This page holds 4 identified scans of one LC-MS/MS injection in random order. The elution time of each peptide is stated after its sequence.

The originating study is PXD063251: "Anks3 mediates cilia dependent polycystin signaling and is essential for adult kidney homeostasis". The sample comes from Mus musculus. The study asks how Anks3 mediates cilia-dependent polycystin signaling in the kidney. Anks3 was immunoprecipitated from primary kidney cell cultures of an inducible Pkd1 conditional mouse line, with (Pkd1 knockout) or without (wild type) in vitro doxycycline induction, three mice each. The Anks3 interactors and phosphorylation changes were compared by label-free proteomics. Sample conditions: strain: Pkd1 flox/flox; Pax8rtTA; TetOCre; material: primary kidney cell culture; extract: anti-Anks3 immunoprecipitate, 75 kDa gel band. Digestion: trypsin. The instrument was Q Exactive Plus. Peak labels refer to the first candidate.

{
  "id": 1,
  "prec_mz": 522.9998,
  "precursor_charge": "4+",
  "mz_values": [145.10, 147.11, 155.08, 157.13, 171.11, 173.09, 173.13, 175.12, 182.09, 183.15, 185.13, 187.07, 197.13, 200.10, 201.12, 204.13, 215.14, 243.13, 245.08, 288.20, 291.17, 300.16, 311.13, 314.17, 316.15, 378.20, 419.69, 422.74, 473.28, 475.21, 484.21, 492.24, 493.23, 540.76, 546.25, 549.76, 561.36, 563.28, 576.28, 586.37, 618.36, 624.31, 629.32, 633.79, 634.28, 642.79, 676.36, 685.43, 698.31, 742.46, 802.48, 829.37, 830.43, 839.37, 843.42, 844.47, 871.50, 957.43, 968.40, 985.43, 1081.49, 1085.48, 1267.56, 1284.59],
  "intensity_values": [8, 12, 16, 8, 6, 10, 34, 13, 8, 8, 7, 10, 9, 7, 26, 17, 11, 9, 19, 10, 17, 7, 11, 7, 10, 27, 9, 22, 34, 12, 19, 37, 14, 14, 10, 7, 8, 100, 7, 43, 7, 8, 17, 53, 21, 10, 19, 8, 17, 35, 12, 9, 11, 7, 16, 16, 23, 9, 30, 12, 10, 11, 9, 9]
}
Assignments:
  147.11 y1
  157.13 int. LA-CO
  182.09 b2-H2O
  185.13 int. LA
  187.07 int. AD
  200.10 b2
  204.13 y2
  215.14 int. EL-CO
  243.13 int. EL
  245.08 int. DE
  291.17 y3
  300.16 int. LAD
  311.13 b3-NH3
  314.17 int. ELA
  378.20 y4
  419.69 b7-H2O(2+)
  475.21 y5-NH3
  484.21 b8-H2O(2+)
  492.24 y5
  540.76 b9-H2O(2+)
  546.25 y6-NH3
  549.76 b9(2+)
  563.28 y6
  576.28 b10-H2O(2+)
  633.79 b11-H2O(2+)
  634.28 b11-NH3(2+)
  642.79 b11(2+)
  676.36 y7
  698.31 b12-H2O(2+)
  839.37 b7-NH3
  957.43 a8
  968.40 b8-NH3
  985.43 b8
  1081.49 b9-NH3
  1267.56 b11-NH3
  1284.59 b11
Interpretation: QAQQERDELADEIANSSGK, probability 0.99
tR = 65.6 min

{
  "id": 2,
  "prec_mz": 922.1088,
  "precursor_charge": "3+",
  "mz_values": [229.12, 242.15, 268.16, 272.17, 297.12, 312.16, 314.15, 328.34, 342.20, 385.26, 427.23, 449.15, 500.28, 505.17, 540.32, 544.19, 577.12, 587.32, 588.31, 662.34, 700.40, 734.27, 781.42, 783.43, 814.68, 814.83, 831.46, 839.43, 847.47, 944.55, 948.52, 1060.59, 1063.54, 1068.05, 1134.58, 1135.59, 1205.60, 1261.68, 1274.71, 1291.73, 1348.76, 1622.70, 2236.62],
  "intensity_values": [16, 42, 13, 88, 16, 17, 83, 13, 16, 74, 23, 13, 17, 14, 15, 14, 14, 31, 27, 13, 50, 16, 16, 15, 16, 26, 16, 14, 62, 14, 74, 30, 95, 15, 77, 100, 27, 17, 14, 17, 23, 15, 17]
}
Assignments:
  229.12 int. EV
  242.15 int. QL
  272.17 y2
  297.12 b3-NH3
  314.15 b3
  385.26 y3
  427.23 b4
  500.28 y4
  540.32 b5
  587.32 y5
  700.40 y6
  847.47 y7
  948.52 y8
  1063.54 y9
  1134.58 y10
  1135.59 y10 isotope
Interpretation: GQQLLEEVTQGDM[+15.9949]NAADTFLSDLPR, probability 0.99
tR = 157.5 min

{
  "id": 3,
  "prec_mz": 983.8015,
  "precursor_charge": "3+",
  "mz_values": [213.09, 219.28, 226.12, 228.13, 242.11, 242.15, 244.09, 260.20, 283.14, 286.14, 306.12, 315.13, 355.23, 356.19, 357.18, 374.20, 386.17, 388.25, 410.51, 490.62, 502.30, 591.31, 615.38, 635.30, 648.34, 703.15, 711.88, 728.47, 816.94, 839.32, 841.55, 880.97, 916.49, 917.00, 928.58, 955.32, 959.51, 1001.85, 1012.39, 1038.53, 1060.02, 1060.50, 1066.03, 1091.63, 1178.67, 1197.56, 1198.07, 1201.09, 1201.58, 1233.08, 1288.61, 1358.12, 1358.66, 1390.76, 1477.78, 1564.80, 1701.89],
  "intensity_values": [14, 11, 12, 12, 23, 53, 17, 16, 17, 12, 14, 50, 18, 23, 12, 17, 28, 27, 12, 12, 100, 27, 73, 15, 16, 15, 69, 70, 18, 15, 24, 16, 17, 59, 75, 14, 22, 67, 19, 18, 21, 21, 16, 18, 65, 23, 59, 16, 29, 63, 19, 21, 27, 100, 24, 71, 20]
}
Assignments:
  213.09 int. PD
  228.13 int. LN
  242.15 b3
  244.09 int. DQ
  260.20 y2
  315.13 int. ADQ
  356.19 int. LNQ
  357.18 b4
  386.17 int. ADQA
  388.25 y3
  502.30 y4
  615.38 y5
  728.47 y6
  841.55 y7
  928.58 y8
  1060.02 y19(2+)
  1091.63 y9
  1178.67 y10
  1197.56 y21(2+)
  1198.07 y21(2+) isotope
  1201.09 y22-CH4SO(2+)
  1201.58 y22-CH4SO(2+) isotope
  1233.08 y22(2+)
  1288.61 y23-NH3(2+)
  1390.76 y12
  1477.78 y13
  1564.80 y14
  1701.89 y15
Interpretation: AVADQAM[+15.9949]QDNSTHSSPDSYSLLLNQLK, probability 0.99
tR = 116.0 min

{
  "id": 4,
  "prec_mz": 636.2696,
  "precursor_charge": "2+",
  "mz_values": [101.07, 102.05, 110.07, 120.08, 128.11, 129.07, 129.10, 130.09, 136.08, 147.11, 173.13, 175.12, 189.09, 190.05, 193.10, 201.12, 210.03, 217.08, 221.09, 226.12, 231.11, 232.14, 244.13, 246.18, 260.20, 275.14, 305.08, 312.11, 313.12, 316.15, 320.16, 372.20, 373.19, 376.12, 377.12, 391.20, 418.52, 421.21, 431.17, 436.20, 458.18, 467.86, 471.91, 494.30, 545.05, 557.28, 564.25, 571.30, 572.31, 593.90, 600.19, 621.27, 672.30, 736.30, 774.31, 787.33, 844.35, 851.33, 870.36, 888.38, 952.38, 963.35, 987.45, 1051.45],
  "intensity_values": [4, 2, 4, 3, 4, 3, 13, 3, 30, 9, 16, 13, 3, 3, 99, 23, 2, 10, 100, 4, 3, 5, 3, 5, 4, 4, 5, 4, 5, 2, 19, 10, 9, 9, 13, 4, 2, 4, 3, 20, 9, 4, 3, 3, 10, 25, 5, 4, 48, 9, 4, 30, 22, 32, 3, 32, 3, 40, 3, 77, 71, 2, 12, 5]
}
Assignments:
  101.07 Q immonium
  136.08 Y immonium
  173.13 int. VT-CO
  175.12 y1
  189.09 int. TD-CO
  193.10 a2
  201.12 int. VT
  217.08 int. TD
  221.09 b2
  232.14 y2
  316.15 int. VTD
  320.16 b3
  372.20 y4-CH4SO
  421.21 b4
  431.17 int. VTDD
  436.20 y4
  557.28 y6-CH4SO
  564.25 y5
  621.27 y6
  672.30 y7-CH4SO
  736.30 y7
  787.33 y8-CH4SO
  851.33 y8
  888.38 y9-CH4SO
  952.38 y9
  987.45 y10-CH4SO
  1051.45 y10
Interpretation: GYVTDDGQGM[+15.9949]GR, probability 0.99
tR = 31.6 min